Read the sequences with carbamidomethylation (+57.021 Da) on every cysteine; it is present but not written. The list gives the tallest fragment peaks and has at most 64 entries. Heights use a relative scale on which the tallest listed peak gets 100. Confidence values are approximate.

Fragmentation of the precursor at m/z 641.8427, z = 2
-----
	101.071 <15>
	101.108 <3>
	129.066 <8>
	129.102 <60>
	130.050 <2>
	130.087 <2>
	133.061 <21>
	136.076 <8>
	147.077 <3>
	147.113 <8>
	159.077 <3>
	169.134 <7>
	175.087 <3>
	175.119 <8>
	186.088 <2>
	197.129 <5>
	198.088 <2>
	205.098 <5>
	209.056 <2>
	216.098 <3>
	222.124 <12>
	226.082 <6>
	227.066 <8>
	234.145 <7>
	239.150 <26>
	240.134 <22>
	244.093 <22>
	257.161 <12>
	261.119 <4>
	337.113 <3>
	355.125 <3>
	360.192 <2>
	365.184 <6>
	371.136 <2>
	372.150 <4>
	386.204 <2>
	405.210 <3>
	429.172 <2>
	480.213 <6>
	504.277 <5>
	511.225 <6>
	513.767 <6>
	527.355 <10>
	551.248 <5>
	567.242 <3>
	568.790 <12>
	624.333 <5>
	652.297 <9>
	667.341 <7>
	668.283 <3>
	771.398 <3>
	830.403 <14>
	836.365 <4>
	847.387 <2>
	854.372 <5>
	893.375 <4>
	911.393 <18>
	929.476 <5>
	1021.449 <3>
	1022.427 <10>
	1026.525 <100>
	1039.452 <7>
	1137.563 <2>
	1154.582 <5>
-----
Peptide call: KQPVYYVTER
Chance of being right: 99%
Elemental formula: C59H91N15O17
Calculated mass: 1281.6717 Da
Error: -0.7 ppm
Explained intensity: 47%
Cleavages seen: 8 of 9
Measured neutral mass: 1281.671 Da
Residues whose order the peaks leave open: T8-E9
Peak assignments: 101.071 immonium Q, 101.108 a1, 136.076 immonium Y, 169.134 internal PV-CO, 175.119 y1, 197.129 internal PV, 239.150 b2-H2O, 240.134 b2-NH3, 257.161 b2, 360.192 internal PVY, 405.210 y3, 504.277 y4, 513.767 y8(2+), 568.790 y9-H2O(2+), 667.341 y5, 830.403 y6, 929.476 y7, 1026.525 y8, 1137.563 y9-NH3, 1154.582 y9
Apparently also in the isolation window: DQQGWTADM(+15.99)SK [z=2] - 147.113 y1, 234.145 y2, 244.093 b2, 372.150 b3, 429.172 b4, 567.242 y5, 854.372 y7, 911.393 y8, 1039.452 y9

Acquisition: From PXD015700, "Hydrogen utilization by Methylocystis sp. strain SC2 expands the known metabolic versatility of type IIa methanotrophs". The sample was taken from Methylocystis hydrogenophila. Sample conditions: strain: SC2; material: cells. Proteolysis was carried out with trypsin. Tandem mass spectra were obtained on Q Exactive.